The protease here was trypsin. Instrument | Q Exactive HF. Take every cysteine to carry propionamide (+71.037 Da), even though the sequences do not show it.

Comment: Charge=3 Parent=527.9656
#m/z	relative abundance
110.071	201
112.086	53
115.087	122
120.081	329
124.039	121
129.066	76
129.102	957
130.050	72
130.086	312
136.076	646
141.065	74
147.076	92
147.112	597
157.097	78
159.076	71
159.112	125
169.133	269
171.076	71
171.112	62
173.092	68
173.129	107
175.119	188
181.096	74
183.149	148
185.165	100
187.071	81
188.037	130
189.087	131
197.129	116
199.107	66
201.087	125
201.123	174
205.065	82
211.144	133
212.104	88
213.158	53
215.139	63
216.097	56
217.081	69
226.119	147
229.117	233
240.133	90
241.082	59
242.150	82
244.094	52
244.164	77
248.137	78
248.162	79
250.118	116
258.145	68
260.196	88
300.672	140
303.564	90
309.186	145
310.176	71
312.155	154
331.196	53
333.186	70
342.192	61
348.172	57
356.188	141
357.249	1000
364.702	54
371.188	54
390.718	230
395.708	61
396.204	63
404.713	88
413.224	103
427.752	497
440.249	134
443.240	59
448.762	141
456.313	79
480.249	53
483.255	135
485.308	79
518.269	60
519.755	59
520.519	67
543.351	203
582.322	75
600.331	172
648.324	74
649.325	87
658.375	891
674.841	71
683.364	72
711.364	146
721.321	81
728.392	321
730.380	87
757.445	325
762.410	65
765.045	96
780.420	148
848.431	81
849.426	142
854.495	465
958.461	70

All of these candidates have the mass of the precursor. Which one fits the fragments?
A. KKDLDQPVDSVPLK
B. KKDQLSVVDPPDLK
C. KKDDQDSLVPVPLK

Answer: A, KKDLDQPVDSVPLK.

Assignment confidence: 0.99
Interpreted peaks:
b2^2+: 129.102
y1-NH3: 130.086
y1: 147.112
int PV-CO: 169.133
int PL-CO: 183.149
int PV: 197.129
int DL-CO: 201.123
int PL: 211.144
int DQ-CO: 216.097
int QP: 226.119
int DL: 229.117
int DQ: 244.094
y2: 260.196
b5^2+: 300.672
int PVD: 312.155
b6-NH3^2+: 356.188
y3: 357.249
b6^2+: 364.702
b7-NH3^2+: 404.713
b7^2+: 413.224
y8^2+: 427.752
y4: 456.313
b4: 485.308
y5: 543.351
b5-H2O: 582.322
b5: 600.331
y6: 658.375
b6-NH3: 711.364
b6: 728.392
y7: 757.445
y8: 854.495